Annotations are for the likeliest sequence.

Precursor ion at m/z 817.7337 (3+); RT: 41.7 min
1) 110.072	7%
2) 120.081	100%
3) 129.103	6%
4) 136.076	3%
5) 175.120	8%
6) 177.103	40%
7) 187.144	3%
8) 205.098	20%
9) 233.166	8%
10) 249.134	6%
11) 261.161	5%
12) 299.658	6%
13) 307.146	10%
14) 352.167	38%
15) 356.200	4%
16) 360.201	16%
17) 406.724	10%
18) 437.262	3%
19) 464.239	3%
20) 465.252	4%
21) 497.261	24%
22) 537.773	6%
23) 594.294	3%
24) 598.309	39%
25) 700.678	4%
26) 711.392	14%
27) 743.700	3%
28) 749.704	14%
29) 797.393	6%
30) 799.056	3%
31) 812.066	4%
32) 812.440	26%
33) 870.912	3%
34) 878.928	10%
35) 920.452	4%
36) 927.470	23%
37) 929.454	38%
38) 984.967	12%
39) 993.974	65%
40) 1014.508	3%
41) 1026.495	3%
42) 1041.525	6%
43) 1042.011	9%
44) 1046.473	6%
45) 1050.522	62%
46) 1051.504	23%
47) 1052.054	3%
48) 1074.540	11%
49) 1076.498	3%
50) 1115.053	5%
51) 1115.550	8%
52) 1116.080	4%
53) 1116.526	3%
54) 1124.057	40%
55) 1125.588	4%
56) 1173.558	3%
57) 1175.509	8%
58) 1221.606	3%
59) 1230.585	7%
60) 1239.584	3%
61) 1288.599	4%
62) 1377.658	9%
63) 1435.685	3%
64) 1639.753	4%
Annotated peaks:
mz,ion
175.120,y1 +R
360.201,y3 +GQ
497.261,y4 +H
249.134,y4 2+
598.309,y5 +T
299.658,y5 2+
711.392,y6 +L
356.200,y6 2+
812.440,y7 +T
406.724,y7 2+
927.470,y8 +D
464.239,y8 2+
1074.540,y9 +F
537.773,y9 2+
1221.606,y10 +F
797.393,y13 2+ +RES
878.928,y14 2+ +Y
929.454,y15 2+ +T
993.974,y16 2+ +E
1050.522,y17 2+ +L
700.678,y17 3+
1124.057,y18 2+ +F
749.704,y18 3+
205.098,b2 +GF
352.167,b3 +F
465.252,b4 +L
594.294,b5 +E
1014.508,b8 +TYR
1230.585,b10 +ES
1377.658,b11 +F
1639.753,b13 +FD
870.912,b14 2+ +T
920.452,y15-H2O 2+
984.967,y16-H2O 2+
1042.011,y17-NH3 2+
1115.053,y18-H2O 2+
177.103,a2
233.166,int FL-CO
261.161,int FL
110.072,imm. H
120.081,imm. F
136.076,imm. Y
1115.550,y18-H2O 2+ isotope
ID: GFFLETYRESFFDTLTHGQR - 99%
Modifications: none
Chemical formula: C113H159N29O33
Monoisotopic mass: 2450.1655 Da
Mass error: +5.6 ppm
Explained intensity: 87%
From protein: dTDP-4-dehydrorhamnose 3,5-epimerase (rfbC, Q72E80)
Location: 24-43
Organism: Nitratidesulfovibrio vulgaris
Observed mass: 2450.179 Da

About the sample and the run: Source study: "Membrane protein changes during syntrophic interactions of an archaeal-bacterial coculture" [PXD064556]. Organisms in this study: Nitratidesulfovibrio vulgaris str. Hildenborough and Methanococcus maripaludis S2. Recorded for this sample: material: whole cells; medium: CCMA medium, anaerobic, 37 °C; time: stationary phase. Proteolysis was carried out with trypsin. The fragmentation method was HCD, and the measurements were made on Orbitrap Exploris 480.